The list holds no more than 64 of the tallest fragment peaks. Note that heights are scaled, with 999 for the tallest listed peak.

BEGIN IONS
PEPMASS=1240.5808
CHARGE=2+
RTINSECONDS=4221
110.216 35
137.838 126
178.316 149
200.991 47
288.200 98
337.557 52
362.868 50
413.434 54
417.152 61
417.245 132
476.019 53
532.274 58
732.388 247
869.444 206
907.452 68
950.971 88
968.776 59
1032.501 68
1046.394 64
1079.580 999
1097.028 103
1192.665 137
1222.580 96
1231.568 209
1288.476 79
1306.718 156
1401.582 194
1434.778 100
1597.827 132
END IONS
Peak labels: 288.200 y2 +LR; 417.245 y3 +E; 532.274 y4 +D; 732.388 y6 +SL; 869.444 y7 +H; 1079.580 y9 +PL; 1192.665 y10 +L; 1306.718 y11 +N; 1434.778 y12 +Q; 1597.827 y13 +Y; 907.452 y15^2+ +SE; 950.971 y16^2+ +S; 1032.501 y17^2+ +Y; 1097.028 y18^2+ +E; 1046.394 b9; 1401.582 b12 +QNL; 1231.568 parent-18^2+
Interpretation: SAEEYSSEYQNLPLHSLDELR
Assignment confidence: very high
PTMs: none; Monoisotopic mass: 2479.1503 Da; Share of listed intensity explained: 78%; Backbone bonds with an ion: 14 of 20; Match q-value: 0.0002; Neutral mass: 2479.147 Da

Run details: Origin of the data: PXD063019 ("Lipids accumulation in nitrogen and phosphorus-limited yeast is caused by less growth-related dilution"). Organisms in this study: Yarrowia lipolytica and Rhodotorula toruloides. Recorded for this sample: strain: IFO0880; material: cells; method: label-free data-dependent acquisition, Orbitrap Fusion Lumos. Digestion enzyme: trypsin. These are HCD spectra.